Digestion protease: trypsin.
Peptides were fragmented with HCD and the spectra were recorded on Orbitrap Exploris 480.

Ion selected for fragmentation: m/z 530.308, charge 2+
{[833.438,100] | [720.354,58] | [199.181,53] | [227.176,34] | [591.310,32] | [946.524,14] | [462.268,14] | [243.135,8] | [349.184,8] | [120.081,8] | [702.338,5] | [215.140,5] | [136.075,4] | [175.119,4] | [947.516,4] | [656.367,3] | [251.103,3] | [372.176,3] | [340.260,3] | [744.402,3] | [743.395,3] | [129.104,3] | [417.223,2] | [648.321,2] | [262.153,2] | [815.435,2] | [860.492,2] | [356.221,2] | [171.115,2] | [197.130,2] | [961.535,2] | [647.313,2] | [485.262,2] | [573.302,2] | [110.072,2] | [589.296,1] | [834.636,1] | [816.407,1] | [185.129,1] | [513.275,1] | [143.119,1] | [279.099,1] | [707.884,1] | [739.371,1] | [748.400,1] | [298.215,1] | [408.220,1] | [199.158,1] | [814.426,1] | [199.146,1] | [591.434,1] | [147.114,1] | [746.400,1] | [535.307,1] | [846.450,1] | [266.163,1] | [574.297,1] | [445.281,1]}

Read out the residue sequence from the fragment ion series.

Neutral precursor mass: 1058.601 Da, from m/z 530.308 at charge 2+.

y series, reading in from the C-terminus, initial value water plus a proton (19.018):
y1 175.119: +156.101 = R
y2 262.153: +87.034 = S
y3 349.184: +87.031 = S
y4 462.268: +113.084 = L/I
y5 591.310: +129.042 = E
y6 720.354: +129.044 = E
y7 833.438: +113.084 = L/I
y8 946.524: +113.086 = L/I
Step from the final y ion to the whole peptide (MH+): 113.08 = L/I

Starting from a proton (1.007), the b series reads from the N-terminus:
b2 227.176: +226.169 = possibly L/I + L/I
b3 340.260: +113.084 = L/I

Answer: the peptide is LLLEELSSR, with calculated mass 1058.597 Da. Caveat: nothing in these steps tells L from I.

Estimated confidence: 99%
Identified fragments:
833.438	y7
720.354	y6
199.181	a2
227.176	b2
591.310	y5
946.524	y8
462.268	y4
243.135	int LE
349.184	y3
702.338	y6-H2O
215.140	int LE-CO
175.119	y1
372.176	int LEE
340.260	b3
417.223	y7 2+
262.153	y2
815.435	y7-H2O
356.221	int LLE
485.262	int LLEE
573.302	y5-H2O
816.407	y7-NH3
408.220	y7-H2O 2+